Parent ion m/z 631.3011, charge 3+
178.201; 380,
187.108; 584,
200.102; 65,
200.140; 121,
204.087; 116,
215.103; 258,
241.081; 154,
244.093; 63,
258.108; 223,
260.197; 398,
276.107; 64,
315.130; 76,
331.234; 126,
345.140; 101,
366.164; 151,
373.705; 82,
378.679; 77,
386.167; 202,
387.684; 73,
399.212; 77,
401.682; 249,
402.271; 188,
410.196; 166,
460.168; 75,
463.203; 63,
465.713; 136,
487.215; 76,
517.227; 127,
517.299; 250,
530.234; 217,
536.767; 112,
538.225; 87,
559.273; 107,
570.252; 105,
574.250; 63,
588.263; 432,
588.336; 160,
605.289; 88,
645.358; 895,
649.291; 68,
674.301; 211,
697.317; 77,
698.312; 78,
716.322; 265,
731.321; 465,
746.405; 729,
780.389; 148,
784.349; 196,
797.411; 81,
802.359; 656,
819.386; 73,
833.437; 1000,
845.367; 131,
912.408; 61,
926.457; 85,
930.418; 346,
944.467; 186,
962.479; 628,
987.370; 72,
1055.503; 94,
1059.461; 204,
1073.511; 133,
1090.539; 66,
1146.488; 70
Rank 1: DVKSEDGAQESTGADAAKI (99%)
Molecular formula: C76H126N22O34; Mass error: +0.4 ppm; Intensity explained: 74%; Bonds covered: 14 of 18; Observed mass: 1890.881 Da; Residues the ladder does not order: D1-V2, K3-E5, K18-I19
Ion assignments: {"y2": 260.197, "y3": 331.234, "y4": 402.271, "y5": 517.299, "y6": 588.336, "y7": 645.358, "y8": 746.405, "y8 2+": 373.705, "y9": 833.437, "y10": 962.479, "y11": 1090.539, "b2": 215.103, "b5": 559.273, "b6": 674.301, "b7": 731.321, "b7 2+": 366.164, "b8": 802.359, "b8 2+": 401.682, "b9": 930.418, "b9 2+": 465.713, "b10": 1059.461, "b10 2+": 530.234, "b11": 1146.488, "y10-H2O": 944.467, "y11-NH3": 1073.511, "y11-H2O 2+": 536.767, "b8-H2O": 784.349, "b9-H2O": 912.408, "a2": 187.108, "int(AQ)": 200.102, "int(AK)": 200.140, "int(DGA)": 244.093, "int(QE)": 258.108, "int(GADA)": 315.130, "int(QES)": 345.140, "int(GAQE)": 386.167}

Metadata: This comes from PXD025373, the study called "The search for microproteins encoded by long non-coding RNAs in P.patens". The sample was sourced from Physcomitrium patens. The sample: material: gametophore; extract: endogenous peptides. Enzyme: none (no digestion step). Data were collected with HCD fragmentation on Q Exactive HF.